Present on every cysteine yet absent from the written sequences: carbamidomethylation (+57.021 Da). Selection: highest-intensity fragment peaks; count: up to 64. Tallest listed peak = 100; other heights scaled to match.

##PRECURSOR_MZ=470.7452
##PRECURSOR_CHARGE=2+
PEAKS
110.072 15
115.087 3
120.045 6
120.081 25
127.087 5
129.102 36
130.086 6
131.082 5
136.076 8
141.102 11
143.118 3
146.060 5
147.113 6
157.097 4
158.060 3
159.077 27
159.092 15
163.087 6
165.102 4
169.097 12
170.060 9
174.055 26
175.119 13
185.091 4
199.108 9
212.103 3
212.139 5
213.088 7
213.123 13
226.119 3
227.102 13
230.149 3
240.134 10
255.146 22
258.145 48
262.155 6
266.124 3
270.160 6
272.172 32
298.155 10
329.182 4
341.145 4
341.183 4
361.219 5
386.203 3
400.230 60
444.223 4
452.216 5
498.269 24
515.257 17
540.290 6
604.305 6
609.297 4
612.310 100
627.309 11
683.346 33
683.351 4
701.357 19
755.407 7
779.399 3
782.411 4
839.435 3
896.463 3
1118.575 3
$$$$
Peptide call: TGVAPDGAPR
Assignment confidence: 99%
PTMs: none | Elemental formula: C39H65N13O14 | Calculated mass: 939.4774 Da | Error: -1.6 ppm | Bonds covered: 8 of 9 | Neutral mass: 939.476 Da | Order not fixed by the main ion series: G7-A8
Annotation: 129.102: internal GV-CO; 131.082: a2; 141.102: internal AP-CO; 157.097: internal GV; 159.077: b2; 169.097: internal AP; 175.119: y1; 185.091: internal PD-CO; 213.088: internal PD; 226.119: internal GAP; 230.149: a3; 240.134: b3-H2O; 255.146: y2-NH3; 258.145: b3; 272.172: y2; 329.182: b4; 341.145: internal APDG; 400.230: y4; 515.257: y5; 612.310: y6; 683.346: y7; 782.411: y8; 839.435: y9

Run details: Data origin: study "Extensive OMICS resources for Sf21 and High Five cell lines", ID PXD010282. The study covers Spodoptera frugiperda and Trichoplusia ni. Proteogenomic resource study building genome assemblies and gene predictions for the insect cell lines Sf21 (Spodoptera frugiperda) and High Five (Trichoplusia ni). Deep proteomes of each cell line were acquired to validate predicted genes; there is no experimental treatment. Sample details: strain: Sf21; material: cells; extract: tryptic peptides, high pH reversed-phase prefractionated; method: MaxQuant Andromeda peak list, HCD FTMS. Protease used: trypsin. Where isotope peaks gave a fragment's charge, it was converted to its singly charged m/z.